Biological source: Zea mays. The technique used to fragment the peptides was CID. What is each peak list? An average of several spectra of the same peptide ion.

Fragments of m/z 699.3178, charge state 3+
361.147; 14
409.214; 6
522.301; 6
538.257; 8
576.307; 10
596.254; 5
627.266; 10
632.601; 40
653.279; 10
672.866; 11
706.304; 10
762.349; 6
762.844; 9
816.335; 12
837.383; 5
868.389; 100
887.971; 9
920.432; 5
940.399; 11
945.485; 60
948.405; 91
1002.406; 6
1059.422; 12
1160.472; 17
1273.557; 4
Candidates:
- SLC(cam)PDLHITGGEYDEYAR 99%
Calculated mass: 2094.9317 Da
Bonds covered: 11 of 17
Order taken from the database: S1-L2, P4-D5, L6-H7, G11-E12, Y16-R18
Matched peaks: y15^2 at 868.389, y16^2 at 948.405, y16^3 at 632.601, y10 at 1160.472, b3 at 361.147, y6 at 816.335, y9 at 1059.422, y5 at 653.279, internal PDLHI at 576.307, y13^2+i at 762.844, y4 at 538.257, y8 at 1002.406, y3 at 409.214, y13^2 at 762.349, y11 at 1273.557